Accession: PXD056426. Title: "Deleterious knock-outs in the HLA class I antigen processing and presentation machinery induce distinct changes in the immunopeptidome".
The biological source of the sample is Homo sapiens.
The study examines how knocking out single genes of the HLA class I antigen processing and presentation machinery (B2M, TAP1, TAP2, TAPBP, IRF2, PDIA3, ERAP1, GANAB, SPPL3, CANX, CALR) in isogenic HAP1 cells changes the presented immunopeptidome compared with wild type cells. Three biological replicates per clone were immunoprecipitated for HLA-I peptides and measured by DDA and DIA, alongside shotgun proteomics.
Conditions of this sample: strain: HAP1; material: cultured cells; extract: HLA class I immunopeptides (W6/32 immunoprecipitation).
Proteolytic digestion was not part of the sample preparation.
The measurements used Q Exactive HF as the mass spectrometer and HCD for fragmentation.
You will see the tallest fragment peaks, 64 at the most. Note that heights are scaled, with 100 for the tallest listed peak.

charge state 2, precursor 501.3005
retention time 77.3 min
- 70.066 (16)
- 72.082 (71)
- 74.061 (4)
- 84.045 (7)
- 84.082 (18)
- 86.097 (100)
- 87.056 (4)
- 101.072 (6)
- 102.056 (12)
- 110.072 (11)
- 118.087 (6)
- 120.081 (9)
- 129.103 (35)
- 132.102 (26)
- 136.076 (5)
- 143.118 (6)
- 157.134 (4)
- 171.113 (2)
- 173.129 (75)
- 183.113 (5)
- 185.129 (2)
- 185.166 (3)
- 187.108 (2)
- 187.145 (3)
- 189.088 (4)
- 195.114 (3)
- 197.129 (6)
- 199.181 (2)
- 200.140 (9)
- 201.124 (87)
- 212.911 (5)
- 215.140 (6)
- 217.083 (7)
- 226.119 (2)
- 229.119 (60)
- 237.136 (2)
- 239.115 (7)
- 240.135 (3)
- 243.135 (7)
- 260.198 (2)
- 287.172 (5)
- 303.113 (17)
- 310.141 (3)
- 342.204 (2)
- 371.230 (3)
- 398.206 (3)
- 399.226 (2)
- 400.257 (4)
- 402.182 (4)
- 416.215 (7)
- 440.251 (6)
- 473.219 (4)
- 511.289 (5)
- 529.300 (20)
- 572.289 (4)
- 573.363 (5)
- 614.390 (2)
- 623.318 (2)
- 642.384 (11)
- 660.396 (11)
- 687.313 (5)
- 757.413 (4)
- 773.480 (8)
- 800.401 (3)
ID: VEISAKELI
Posterior probability: 0.55
Other candidates: IDLSALKEL, 0.25; TIGKEIIDL, 0.10
The evidence is split between these peptides.
Neutral mass: 1000.586 Da
Peaks accounted for under the best match:
mz,ion
132.10,y1+
573.36,y5+
660.40,y6+
773.48,y7+
229.12,b2+
342.20,b3+
757.41,b7+
642.38,y6-H2O+
201.12,a2+
200.14,internal-AK
215.14,internal-EI-CO
243.14,internal-EI
287.17,internal-SAK
371.23,internal-KEL
400.26,internal-ISAK
416.22,internal-SAKE
72.08,imm(V)
84.05,imm(E-H2O)
84.08,imm(K-NH3)
86.10,imm(L/I)
102.06,imm(E)